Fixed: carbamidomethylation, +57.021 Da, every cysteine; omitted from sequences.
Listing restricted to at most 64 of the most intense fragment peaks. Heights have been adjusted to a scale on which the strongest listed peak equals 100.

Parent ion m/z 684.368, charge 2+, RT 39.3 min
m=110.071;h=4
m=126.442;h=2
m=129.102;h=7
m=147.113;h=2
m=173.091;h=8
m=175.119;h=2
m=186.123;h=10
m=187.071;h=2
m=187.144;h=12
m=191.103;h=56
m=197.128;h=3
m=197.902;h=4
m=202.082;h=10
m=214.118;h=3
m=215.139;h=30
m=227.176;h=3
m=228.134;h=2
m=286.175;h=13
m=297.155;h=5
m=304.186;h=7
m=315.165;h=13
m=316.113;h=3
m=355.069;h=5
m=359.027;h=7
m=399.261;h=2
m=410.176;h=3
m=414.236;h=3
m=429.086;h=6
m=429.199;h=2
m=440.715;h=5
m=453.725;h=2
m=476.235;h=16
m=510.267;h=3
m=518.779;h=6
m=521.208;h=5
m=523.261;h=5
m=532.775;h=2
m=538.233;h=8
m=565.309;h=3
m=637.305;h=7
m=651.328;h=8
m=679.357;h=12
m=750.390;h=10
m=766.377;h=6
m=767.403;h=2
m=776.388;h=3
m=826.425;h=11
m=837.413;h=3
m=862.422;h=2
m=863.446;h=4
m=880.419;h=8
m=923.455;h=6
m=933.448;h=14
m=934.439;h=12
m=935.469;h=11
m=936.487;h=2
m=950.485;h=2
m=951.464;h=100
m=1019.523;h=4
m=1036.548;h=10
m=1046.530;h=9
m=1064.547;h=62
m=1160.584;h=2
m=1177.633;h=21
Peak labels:
  191.10 y2 +TA
  304.19 y3 +L
  202.08 b2 +NS
  315.17 b3 +L
  414.24 b4 +V
  679.36 b6 +QH
  766.38 b7 +S
  880.42 b8 +N
  440.72 b8++
  951.46 b9 +A
  476.24 b9++
  1064.55 b10 +I
  532.78 b10++
  1177.63 b11 +L
  173.09 y2-H2O
  286.18 y3-H2O
  399.26 y4-H2O
  936.49 y9-H2O
  1036.55 y10-NH3
  518.78 y10-NH3++
  297.16 b3-H2O
  862.42 b8-H2O
  933.45 b9-H2O
  934.44 b9-NH3
  1046.53 b10-H2O
  187.14 internal-LT-CO
  197.13 internal-LT-H2O
  215.14 internal-LT
  227.18 internal-IL
  228.13 internal-VQ
  410.18 internal-HSNA
  110.07 Imm-H
Likeliest peptide: NSLVQHSNAILTA
Match confidence: 99%
Modifications: none
Calculated mass: 1366.7205 Da
Cleavages seen: 9 of 12
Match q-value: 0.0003
Source protein: Importin-95 (SMACR_05454, A0A8S8ZI08)
Protein's organism: Sordaria macrospora
Precursor neutral mass: 1366.721 Da

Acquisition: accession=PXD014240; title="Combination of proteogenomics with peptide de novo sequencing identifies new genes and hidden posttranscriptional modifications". Biological source: Sordaria macrospora. Recorded for this sample: strain: R19027 (wild type); genotype: wild type; genome: PRJNA391581; material: mycelium; time: 7 days; medium: BMM liquid medium; method: trypsin digestion, pH 8. The digesting enzyme was trypsin.